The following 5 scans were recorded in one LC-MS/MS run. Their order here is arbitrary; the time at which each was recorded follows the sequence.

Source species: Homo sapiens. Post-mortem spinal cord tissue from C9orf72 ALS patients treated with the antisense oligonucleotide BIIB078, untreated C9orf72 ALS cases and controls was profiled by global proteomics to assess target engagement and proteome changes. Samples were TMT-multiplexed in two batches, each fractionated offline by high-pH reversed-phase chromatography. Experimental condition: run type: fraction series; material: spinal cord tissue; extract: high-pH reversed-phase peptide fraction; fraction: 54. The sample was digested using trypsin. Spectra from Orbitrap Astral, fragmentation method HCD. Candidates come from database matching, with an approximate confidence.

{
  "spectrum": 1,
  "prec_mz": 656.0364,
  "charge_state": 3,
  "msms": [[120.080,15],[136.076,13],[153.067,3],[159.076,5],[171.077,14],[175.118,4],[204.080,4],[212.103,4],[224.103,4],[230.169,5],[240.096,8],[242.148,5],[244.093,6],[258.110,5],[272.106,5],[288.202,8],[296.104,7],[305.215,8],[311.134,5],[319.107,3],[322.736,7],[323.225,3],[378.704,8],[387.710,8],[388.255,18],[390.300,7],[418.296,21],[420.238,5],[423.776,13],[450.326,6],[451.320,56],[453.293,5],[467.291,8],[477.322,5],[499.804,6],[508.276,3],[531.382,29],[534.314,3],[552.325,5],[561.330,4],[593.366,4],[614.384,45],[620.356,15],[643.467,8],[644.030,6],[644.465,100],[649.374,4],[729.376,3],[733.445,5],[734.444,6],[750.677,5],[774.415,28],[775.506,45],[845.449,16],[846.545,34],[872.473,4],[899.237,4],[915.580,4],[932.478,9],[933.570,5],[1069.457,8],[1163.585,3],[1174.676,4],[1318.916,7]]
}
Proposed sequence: [TMTpro]-LLLMASTSAC[Carbamidomethyl]YK[TMTpro]
Confidence: 99%
Lower-ranked matches: none
Labelled peaks:
- y1, 451.320
- y2, 614.384
- y3, 774.415
- y3(2+), 387.710
- y4, 845.449
- y5, 932.478
- b1, 418.296
- b2, 531.382
- b3, 644.465
- b4, 775.506
- b5, 846.545
- b6, 933.570
- b9-H2O, 1174.676
- a1, 390.300
- AS internal, 159.076
- SAC[Carbamidomethyl] internal, 319.107
- immonium Y, 136.076
- intact tag, 305.215
Retention time: 11.4 min

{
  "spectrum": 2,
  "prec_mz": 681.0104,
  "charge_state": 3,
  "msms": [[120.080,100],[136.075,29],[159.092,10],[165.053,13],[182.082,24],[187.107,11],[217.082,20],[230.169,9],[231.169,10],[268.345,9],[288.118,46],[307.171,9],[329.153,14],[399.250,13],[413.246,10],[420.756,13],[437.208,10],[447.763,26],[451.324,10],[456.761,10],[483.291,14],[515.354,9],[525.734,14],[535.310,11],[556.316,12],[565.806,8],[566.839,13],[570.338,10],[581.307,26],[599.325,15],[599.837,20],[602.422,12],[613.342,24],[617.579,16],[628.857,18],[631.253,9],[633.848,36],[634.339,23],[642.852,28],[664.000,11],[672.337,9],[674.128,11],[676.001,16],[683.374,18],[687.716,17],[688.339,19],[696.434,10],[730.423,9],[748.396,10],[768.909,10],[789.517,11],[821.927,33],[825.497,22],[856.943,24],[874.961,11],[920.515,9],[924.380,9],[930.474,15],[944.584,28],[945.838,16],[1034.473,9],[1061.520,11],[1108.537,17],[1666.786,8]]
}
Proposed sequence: [TMTpro]-NHGLVSVGESVEEAFY
Confidence: 99%
Lower-ranked matches: none
Labelled peaks:
- y1, 182.082
- y2, 329.153
- b2, 556.316
- b3, 613.342
- b3(2+), 307.171
- b5, 825.497
- b5(2+), 413.246
- b6(2+), 456.761
- b9(2+), 599.325
- b10(2+), 642.852
- b14(2+), 856.943
- b15(2+), 930.474
- b6-H2O(2+), 447.763
- b10-H2O(2+), 633.848
- b10-NH3(2+), 634.339
- b11-H2O(2+), 683.374
- b12-NH3(2+), 748.396
- VS internal, 187.107
- ES internal, 217.082
- immonium F, 120.080
- immonium Y, 136.075
Retention time: 10.8 min

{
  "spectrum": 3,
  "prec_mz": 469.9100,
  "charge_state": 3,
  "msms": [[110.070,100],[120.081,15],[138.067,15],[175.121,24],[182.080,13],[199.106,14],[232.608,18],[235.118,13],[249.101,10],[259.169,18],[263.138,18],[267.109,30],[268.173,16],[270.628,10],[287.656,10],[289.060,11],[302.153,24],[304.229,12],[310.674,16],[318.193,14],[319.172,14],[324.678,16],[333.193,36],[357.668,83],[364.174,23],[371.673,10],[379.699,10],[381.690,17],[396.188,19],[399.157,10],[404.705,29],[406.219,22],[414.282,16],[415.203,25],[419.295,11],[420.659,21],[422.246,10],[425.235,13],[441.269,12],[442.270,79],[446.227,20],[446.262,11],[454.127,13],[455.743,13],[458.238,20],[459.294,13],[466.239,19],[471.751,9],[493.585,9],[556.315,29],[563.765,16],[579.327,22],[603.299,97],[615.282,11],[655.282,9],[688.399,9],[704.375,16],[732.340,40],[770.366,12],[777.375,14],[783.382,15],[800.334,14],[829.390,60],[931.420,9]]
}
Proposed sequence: [TMTpro]-HHPEHFSGR
Confidence: 99%
Lower-ranked matches: none
Labelled peaks:
- y1, 175.121
- y3, 319.172
- y4, 466.239
- y5, 603.299
- y5(2+), 302.153
- y6, 732.340
- y7, 829.390
- y7(2+), 415.203
- b1, 442.270
- b2, 579.327
- b5(2+), 471.751
- y6-H2O(2+), 357.668
- a1, 414.282
- HP internal, 235.118
- EH internal, 267.109
- PEHFSG internal, 655.282
- immonium H, 110.070
- immonium F, 120.081
Retention time: 1.3 min

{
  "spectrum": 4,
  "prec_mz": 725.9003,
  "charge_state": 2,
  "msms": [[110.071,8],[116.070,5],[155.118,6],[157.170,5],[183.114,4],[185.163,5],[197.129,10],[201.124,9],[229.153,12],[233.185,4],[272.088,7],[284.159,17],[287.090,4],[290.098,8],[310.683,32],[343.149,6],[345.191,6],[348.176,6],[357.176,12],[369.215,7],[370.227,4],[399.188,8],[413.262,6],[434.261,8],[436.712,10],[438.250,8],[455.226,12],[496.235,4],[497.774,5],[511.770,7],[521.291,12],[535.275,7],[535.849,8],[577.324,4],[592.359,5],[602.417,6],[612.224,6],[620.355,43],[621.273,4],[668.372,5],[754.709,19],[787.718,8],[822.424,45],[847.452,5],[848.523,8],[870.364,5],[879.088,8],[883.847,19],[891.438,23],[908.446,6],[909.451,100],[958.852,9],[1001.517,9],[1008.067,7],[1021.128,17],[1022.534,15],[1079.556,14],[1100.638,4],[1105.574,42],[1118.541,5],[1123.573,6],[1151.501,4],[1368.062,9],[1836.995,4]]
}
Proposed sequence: [TMTpro]-ESVSDSITVLP
Confidence: 99%
Lower-ranked matches: none
Labelled peaks:
- y1, 116.070
- y2, 229.153
- b1, 434.261
- b2, 521.291
- b3, 620.355
- b5, 822.424
- b6, 909.451
- b7, 1022.534
- b8, 1123.573
- b6-H2O, 891.438
- b8-H2O, 1105.574
- a3, 592.359
- SI-H2O internal, 183.114
- SI internal, 201.124
- SDS-H2O internal, 272.088
- SDS internal, 290.098
Retention time: 10.8 min

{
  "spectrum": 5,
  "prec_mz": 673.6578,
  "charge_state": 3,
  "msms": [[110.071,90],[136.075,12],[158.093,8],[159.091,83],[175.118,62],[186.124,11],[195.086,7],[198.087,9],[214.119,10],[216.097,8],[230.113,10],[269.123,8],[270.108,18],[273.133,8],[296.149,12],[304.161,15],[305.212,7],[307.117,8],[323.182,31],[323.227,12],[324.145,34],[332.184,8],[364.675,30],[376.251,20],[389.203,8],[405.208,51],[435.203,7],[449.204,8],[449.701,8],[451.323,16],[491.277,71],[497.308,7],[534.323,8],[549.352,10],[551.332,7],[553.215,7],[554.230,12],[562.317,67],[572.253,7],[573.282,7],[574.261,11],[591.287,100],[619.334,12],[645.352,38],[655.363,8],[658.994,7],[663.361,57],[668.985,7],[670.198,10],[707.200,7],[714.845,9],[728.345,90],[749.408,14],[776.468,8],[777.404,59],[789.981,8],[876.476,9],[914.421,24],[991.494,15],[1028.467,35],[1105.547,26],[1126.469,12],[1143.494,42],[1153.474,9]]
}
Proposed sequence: [TMTpro]-ADATNVN[Deamidated]NWHWTER
Confidence: 99%
Lower-ranked matches: none
Labelled peaks:
- y1, 175.118
- y2, 304.161
- y3, 405.208
- y4, 591.287
- y4(2+), 296.149
- y5, 728.345
- y5(2+), 364.675
- y6, 914.421
- y7, 1028.467
- y8, 1143.494
- y8(2+), 572.253
- b1, 376.251
- b2, 491.277
- b3, 562.317
- b4, 663.361
- b5, 777.404
- b6, 876.476
- b7, 991.494
- b8, 1105.547
- b10(2+), 714.845
- y1-NH3, 158.093
- y4-H2O, 573.282
- y4-NH3, 574.261
- y6-NH3(2+), 449.204
- y8-NH3, 1126.469
- b4-H2O, 645.352
- a3, 534.323
- a5, 749.408
- NV-CO internal, 186.124
- TN-H2O internal, 198.087
- NV internal, 214.119
- TN internal, 216.097
- WH internal, 324.145
- N[Deamidated]NWH internal, 553.215
- HWTE internal, 554.230
- immonium H, 110.071
- immonium W, 159.091
- intact tag, 305.212
- y6-NH3(2+) 13C, 449.701
Retention time: 5.1 min